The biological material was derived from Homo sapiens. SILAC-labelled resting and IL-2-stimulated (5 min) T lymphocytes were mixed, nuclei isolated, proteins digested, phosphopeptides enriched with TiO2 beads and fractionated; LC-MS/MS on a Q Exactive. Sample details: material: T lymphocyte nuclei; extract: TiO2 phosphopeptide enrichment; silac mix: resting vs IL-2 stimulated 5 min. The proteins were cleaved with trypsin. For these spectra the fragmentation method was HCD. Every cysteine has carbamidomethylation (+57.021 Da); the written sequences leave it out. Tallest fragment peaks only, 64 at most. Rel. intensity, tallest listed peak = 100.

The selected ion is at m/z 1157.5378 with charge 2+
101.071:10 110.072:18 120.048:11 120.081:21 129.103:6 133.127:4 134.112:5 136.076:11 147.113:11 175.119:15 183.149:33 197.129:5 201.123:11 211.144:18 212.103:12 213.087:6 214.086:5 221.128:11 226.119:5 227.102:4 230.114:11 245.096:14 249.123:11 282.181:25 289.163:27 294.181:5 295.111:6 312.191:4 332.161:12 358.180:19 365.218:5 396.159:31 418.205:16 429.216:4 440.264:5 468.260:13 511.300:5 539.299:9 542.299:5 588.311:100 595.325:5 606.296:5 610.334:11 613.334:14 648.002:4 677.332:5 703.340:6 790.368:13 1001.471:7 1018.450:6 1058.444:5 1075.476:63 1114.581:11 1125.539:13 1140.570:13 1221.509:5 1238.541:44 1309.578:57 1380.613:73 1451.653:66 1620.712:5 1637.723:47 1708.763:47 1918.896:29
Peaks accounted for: y1 +R (175.12); y2 +N (289.16); y3 +E (418.21); y5 +GI (588.31); y6 +D (703.34); y7 +S (790.37); y9 +NN (1018.45); y10 +G (1075.48); y11 +Y (1238.54); y12 +A (1309.58); y13 +A (1380.61); y14 +A (1451.65); y15 +W (1637.72); y16 +A (1708.76); y18 +PI (1918.90); b2 +TF (249.12); b3 +M(+15.99) (396.16); b5 +PI (606.30); b6 +A (677.33); y10-NH3 (1058.44); y11-NH3 (1221.51); y15-NH3 (1620.71); b3-CH4SO (332.16); b4-CH4SO (429.22); b5-CH4SO (542.30); b6-CH4SO (613.33); a2 (221.13); parent-CH4SO++ (1125.54); internal PI-CO (183.15); internal PI (211.14); internal M(+15.99)P (245.10); internal PIA (282.18); internal FM(+15.99) (295.11); internal M(+15.99)PI (358.18); internal PIAW (468.26); internal PIAWA (539.30); internal PIAWAA (610.33); immonium F (120.08); immonium Y (136.08)
Sequences that fit:
1) TFM(+15.99)PIAWAAAYGNNSDGIENR - probable, 90%
Formula: C101H148N28O33S | Calculated monoisotopic mass: 2313.0484 Da | Bond coverage: 16 of 20 | Source protein: Zinc finger X-chromosomal protein (ZFX, P17010) | Protein's organism: Homo sapiens | Measured neutral mass: 2313.061 Da